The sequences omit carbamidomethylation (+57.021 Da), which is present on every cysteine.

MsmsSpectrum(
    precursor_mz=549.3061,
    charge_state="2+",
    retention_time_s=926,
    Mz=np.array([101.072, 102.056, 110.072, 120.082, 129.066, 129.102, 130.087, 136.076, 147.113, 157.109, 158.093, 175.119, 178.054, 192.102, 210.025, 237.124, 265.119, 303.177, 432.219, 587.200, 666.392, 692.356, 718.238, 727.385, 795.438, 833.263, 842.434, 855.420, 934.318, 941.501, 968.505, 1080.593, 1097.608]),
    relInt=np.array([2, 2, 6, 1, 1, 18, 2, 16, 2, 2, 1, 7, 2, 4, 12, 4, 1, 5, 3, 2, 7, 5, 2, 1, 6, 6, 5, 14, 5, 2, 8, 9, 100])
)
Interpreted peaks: 175.119 is y_1, 303.177 is y_2, 432.219 is y_3, 842.434 is y_7, 941.501 is y_8, 666.392 is b_6, 795.438 is b_7, 157.109 is y_1-H2O, 158.093 is y_1-NH3, 265.119 is y_4-H2O++, 1097.608 is p, 101.072 is imm. Q, 102.056 is imm. E
Peptide: RVPVVDEQR (fairly high, 90%)
Modifications: none; Calculated monoisotopic mass: 1096.5989 Da; Cleavages seen: 5 of 8; Protein: CBS domain containing protein (ACA1_382260, L8GVX6); Location: 196-204; Protein's organism: Acanthamoeba castellanii; Measured neutral mass: 1096.598 Da; Order not fixed by the main ion series: P3-D6

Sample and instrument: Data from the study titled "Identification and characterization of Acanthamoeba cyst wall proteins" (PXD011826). The sample is from Acanthamoeba castellanii str. Neff. Proteomic identification of cyst wall proteins of Acanthamoeba castellanii from purified mature cyst walls. Biological replicates were digested in solution or in gel with trypsin or chymotrypsin and analysed by LC-MS/MS to identify lectin families. Sample details: strain: Neff; material: purified mature cyst walls. Peptides were produced with trypsin as the protease.